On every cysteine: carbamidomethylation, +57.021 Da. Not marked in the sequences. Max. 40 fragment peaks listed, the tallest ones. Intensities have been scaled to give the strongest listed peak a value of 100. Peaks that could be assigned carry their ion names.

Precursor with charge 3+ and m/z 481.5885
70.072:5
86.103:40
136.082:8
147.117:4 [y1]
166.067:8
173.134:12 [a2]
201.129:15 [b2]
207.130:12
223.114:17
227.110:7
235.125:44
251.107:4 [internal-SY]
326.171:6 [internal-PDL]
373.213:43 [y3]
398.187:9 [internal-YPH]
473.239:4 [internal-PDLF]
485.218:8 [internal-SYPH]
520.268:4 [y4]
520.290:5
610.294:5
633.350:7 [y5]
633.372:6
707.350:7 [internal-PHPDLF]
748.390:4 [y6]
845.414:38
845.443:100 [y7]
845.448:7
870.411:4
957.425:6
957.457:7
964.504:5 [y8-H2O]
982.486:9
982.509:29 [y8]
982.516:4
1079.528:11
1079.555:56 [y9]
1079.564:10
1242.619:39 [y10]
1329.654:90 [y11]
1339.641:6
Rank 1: LSYPHPDLFPEK (prob. 99%)
PTMs: none
Formula: C69H99N15O19
Mass error: +13.5 ppm
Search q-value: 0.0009
Protein match: Uncharacterized protein (FJT64_018125, A0A6A4X9J2)
Observed mass: 1441.744 Da
Residues whose order the peaks leave open: P10-E11

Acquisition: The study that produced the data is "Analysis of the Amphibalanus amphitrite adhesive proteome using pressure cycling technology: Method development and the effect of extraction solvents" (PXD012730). The sample was prepared from Amphibalanus amphitrite. Experimental condition: material: adhesive (gummy glue). Digest: trypsin. The mass spectrometer was TripleTOF 5600.